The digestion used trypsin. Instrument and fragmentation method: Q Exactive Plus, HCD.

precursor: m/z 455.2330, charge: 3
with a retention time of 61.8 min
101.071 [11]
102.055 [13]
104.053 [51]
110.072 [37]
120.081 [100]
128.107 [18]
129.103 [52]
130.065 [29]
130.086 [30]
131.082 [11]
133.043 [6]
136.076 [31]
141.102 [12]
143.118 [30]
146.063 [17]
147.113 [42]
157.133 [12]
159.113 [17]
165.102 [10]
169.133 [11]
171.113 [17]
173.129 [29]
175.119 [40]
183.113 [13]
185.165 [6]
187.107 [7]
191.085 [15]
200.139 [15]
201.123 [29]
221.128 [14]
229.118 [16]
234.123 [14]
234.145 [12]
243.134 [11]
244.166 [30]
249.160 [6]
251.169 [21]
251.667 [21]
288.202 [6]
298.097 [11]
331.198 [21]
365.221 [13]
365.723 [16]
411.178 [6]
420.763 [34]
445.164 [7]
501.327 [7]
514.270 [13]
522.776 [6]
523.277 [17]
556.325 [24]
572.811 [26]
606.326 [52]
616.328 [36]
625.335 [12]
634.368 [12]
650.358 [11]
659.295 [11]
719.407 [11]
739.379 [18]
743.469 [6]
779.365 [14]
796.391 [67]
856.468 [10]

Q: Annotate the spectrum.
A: y1 = 147.11, y2 = 234.15, y5 = 606.33, y6 = 719.41, y7 = 856.47, b2 = 201.12, y1-H2O = 129.10, y1-NH3 = 130.09, b2-H2O = 183.11, a2 = 173.13, internal C[Carbamidomethyl]HL = 411.18, internal FC[Carbamidomethyl]H = 445.16, Imm-Q = 101.07, Imm-H = 110.07, Imm-F = 120.08, Imm-C(cam) = 133.04

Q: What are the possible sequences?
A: VTFC[Carbamidomethyl]HLPFQSK (0.99)

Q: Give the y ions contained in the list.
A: y1, y2, y5, y6 and y7.

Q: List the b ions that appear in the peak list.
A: b2.